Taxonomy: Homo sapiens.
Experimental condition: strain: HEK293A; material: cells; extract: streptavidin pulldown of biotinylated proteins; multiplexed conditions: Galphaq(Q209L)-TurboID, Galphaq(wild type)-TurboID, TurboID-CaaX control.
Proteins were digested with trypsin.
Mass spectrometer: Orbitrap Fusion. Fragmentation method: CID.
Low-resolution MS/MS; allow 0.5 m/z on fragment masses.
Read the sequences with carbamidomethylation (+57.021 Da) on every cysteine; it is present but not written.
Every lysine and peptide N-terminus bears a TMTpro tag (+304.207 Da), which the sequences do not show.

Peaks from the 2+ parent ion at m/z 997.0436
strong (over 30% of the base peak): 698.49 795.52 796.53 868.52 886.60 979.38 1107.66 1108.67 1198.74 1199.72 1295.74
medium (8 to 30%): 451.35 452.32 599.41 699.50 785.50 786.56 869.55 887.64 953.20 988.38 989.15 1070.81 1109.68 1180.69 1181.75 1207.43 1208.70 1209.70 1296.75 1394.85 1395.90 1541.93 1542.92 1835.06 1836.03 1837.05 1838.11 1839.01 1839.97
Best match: FFVSTPSQPSCK
P(correct): 99%
Mods: only the fixed ones; Precursor error: +4.5 ppm; Cleavages seen: 7 of 11; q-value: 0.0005; From protein: Transient receptor potential cation channel subfamily M member 7 (TRPM7, Q96QT4); Protein positions: 1401-1412; Taxon: Homo sapiens; Precursor neutral mass: 1992.073 Da
Assignments: y1 = 451.35, b1 = 452.32, b2 = 599.41, y3 or b3 = 698.49, b4 = 785.50, y4 = 795.52, y4 isotope = 796.53, b5-H2O = 868.52, b5-H2O isotope = 869.55, b5 = 886.60, b5 isotope = 887.64, precursor-H2O++ = 988.38, y7 = 1107.66, y7 isotope = 1108.67, b8-H2O = 1180.69, b8-H2O isotope = 1181.75, b8 = 1198.74, y8 = 1208.70, y8 isotope = 1209.70, y9 = 1295.74, y9 isotope = 1296.75, y10 = 1394.85, y10 isotope = 1395.90, y11 = 1541.93, b11 = 1542.92